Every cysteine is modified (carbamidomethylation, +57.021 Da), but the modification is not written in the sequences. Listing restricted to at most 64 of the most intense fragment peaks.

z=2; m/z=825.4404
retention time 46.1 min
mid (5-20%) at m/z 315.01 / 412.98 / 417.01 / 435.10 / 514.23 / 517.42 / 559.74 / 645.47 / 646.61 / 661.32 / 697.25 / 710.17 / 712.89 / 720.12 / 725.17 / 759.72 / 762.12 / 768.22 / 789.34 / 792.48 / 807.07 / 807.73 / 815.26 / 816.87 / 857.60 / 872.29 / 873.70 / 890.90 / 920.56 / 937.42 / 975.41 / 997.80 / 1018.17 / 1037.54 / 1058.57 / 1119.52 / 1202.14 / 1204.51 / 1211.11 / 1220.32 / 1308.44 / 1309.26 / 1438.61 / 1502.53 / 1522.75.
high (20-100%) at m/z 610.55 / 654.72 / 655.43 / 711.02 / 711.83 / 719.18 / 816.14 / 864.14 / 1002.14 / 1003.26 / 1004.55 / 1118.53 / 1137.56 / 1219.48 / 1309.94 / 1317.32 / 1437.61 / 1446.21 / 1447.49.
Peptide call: LVSMTDMLNKALEGK - firm
Modifications: none | Formula: C70H124N18O23S2 | Cleavages seen: 9 of 14 | Observed mass: 1648.866 Da
Peaks accounted for:
| m/z | ion |
|---|---|
| 315.01 | y3-H2O+ |
| 412.98 | b4-H2O+ |
| 514.23 | b5-H2O+ |
| 517.42 | y5+ |
| 559.74 | y10++ |
| 610.55 | y11++ |
| 645.47 | y6+ |
| 710.17 | y13-H2O++ |
| 719.18 | y13++ |
| 816.14 | precursor-H2O++ |
| 872.29 | y8+ |
| 1003.26 | y9+ |
| 1118.53 | y10+ |
| 1119.52 | y10+ isotope |
| 1204.51 | b11+ |
| 1219.48 | y11+ |
| 1220.32 | y11+ isotope |
| 1317.32 | b12+ |
| 1437.61 | y13+ |
| 1438.61 | y13+ isotope |

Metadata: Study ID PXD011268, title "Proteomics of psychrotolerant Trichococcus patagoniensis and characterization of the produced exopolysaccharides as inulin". This one is from Trichococcus patagoniensis. The study examines cold adaptation in the psychrotolerant bacterium Trichococcus patagoniensis, which grows best at 30 °C but can grow below 0 °C and produces exopolysaccharide in the cold. Proteomes of cells grown at 0 °C and 30 °C were compared in quadruplicate cultures. Each sample was split into 4 gel slices, and the exopolysaccharide was characterised. Recorded for this sample: strain: DSM 18806T; material: cells; treatment: growth at 0 °C; extract: French press lysate, in-gel tryptic digest; fraction: gel slice d. Digestion protease: trypsin. Spectra were recorded on LTQ Orbitrap using CID fragmentation. Fragments were measured at unit resolution, so match them within 0.5 m/z.